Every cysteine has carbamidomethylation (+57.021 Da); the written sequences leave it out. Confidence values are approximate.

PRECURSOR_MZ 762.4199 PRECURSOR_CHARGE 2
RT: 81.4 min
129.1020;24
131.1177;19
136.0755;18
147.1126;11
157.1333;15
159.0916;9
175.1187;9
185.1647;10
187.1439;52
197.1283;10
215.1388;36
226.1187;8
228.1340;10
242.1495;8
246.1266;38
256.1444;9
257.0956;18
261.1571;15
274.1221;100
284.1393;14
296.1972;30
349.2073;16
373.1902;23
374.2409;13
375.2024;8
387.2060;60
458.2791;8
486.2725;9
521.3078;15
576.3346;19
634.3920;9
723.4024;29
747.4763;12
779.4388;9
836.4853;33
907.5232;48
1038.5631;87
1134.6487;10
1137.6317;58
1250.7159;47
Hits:
#1 ICLVMALFNITTK	0.99
Precursor mass error: +0.1 ppm; Matched intensity: 76%; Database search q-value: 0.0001; Measured neutral mass: 1522.825 Da
Labelled peaks: 129.1020 is y1-H2O, 147.1126 is y1, 187.1439 is internal IT-CO, 197.1283 is internal IT-H2O, 215.1388 is internal IT, 228.1340 is internal NI, 246.1266 is a2, 261.1571 is internal LF, 274.1221 is b2, 349.2073 is y3, 373.1902 is internal CLV, 375.2024 is internal LFN, 387.2060 is b3, 458.2791 is a4, 486.2725 is b4, 576.3346 is y5, 723.4024 is y6, 836.4853 is y7, 907.5232 is y8, 1038.5631 is y9, 1137.6317 is y10, 1250.7159 is y11

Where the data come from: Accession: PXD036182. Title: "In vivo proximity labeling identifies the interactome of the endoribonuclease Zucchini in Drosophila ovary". Sample origin: Drosophila melanogaster. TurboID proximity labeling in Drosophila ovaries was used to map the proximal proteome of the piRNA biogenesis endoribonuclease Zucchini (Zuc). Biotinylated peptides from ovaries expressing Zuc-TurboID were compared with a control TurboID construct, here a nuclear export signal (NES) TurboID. Sample conditions: material: ovary; genotype: transgenic Zucchini-TurboID; treatment: bait: Zucchini-TurboID; extract: streptavidin-enriched biotinylated peptides. For digestion, trypsin was used. Instrument: Orbitrap Eclipse (fragmentation by HCD).